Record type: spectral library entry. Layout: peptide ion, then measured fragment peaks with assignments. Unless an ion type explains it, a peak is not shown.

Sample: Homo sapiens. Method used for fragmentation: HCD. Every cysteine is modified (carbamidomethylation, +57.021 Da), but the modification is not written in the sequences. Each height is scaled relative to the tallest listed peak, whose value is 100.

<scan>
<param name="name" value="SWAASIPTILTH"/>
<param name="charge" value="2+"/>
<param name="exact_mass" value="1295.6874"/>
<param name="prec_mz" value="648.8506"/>
<x>110.071 131.082 156.076 159.076 159.092 171.112 173.128 181.097 199.108 201.123 212.103 230.113 239.114 246.123 257.124 274.118 294.181 312.194 345.155 370.208 416.192 425.277 485.211 526.324 663.379 681.391 881.502 952.546 1023.583</x>
<y>12 8 28 11 23 8 8 7 9 7 7 10 6 89 29 100 13 16 39 21 7 15 7 11 10 81 18 20 19</y>
<annotation>"imm(H)" "AS-CO internal" "y1" "AS internal" "imm(W)" "PT-CO internal" "SI-CO internal" "PT-H2O internal" "PT internal" "SI internal" "AAS-H2O internal" "AAS internal" "y2-H2O" "a2" "y2" "b2" "IPT-H2O internal" "IPT internal" "b3" "y3" "b4" "IPTI internal" "b5-H2O" "PTILT internal" "y6-H2O" "y6" "y8" "y9" "y10"</annotation>
</scan>
Confidence: confident

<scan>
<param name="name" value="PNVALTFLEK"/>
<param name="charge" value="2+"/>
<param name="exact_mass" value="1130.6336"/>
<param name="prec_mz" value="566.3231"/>
<x>84.045 84.081 86.097 102.055 120.081 129.102 130.087 147.113 184.108 195.076 212.103 215.140 243.134 258.147 261.160 276.155 283.177 294.144 311.172 389.240 536.305 637.357 750.441 821.475 920.549 1034.581</x>
<y>6 18 100 11 37 22 5 32 13 4 82 15 10 4 2 5 9 5 21 5 5 21 21 31 20 19</y>
<annotation>"imm(E-H2O)" "imm(K-NH3)" "imm(L/I)" "imm(E)" "imm(F)" "y1-H2O" "y1-NH3" "y1" "a2" "b2-NH3" "b2" "LT internal" "LE internal" "y2-H2O" "FL internal" "y2" "a3" "b3-NH3" "b3" "y3" "y4" "y5" "y6" "y7" "y8" "y9"</annotation>
</scan>
Confidence: confident